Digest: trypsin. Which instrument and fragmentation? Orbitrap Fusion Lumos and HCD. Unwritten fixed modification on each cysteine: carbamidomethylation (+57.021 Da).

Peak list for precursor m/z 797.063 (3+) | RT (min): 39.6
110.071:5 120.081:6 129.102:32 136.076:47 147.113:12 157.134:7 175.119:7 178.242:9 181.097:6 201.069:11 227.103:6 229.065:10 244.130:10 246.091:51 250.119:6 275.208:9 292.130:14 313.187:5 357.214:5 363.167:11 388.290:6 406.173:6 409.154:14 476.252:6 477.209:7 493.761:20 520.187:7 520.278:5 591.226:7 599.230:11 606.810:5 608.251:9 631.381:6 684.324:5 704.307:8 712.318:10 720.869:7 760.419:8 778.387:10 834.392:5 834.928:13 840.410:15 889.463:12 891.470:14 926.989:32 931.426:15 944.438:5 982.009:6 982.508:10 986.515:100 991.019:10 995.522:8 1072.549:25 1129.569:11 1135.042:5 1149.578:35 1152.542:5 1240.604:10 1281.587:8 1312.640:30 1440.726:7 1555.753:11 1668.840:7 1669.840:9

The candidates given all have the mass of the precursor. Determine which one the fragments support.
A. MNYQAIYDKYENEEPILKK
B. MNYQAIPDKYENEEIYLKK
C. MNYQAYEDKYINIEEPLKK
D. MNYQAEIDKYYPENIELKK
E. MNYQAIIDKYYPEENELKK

MNYQAIIDKYYPEENELKK (E). Match counts for b and y ions: 13 for A, 13 for B, 11 for C, 11 for D and 25 for E.

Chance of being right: 0.99
Ion assignments:
y8 986.52
b2 246.09
imm(Y) 136.08
y9 1149.58
y1-H2O 129.10
y15²⁺ 926.99
y10 1312.64
y17²⁺ 1072.55
y8²⁺ 493.76
b8-H2O 931.43
b3 409.15
internal YQ 292.13
y14²⁺ 891.47
y13²⁺ 834.93
y7 889.46
y1 147.11
y18²⁺ 1129.57
internal YQA 363.17
internal PEENE 599.23
y12 1555.75
internal DK 244.13
b10 1240.60
y16²⁺ 991.02
internal PEENEL 712.32
y12²⁺ 778.39
b2-NH3 229.07
y16-NH3²⁺ 982.51
y2 275.21
y13 isotope 1669.84
b5 608.25
y6 760.42
b6-NH3 704.31
internal NYQA 477.21
b5-NH3 591.23
y13 1668.84
y11²⁺ 720.87
b4-NH3 520.19
y11 1440.73
internal YQAI 476.25
internal NYQ 406.17
internal PE 227.10
y3 388.29
y5 631.38
y16-H2O²⁺ 982.01
internal QAI 313.19
internal IDKY 520.28
internal IDK 357.21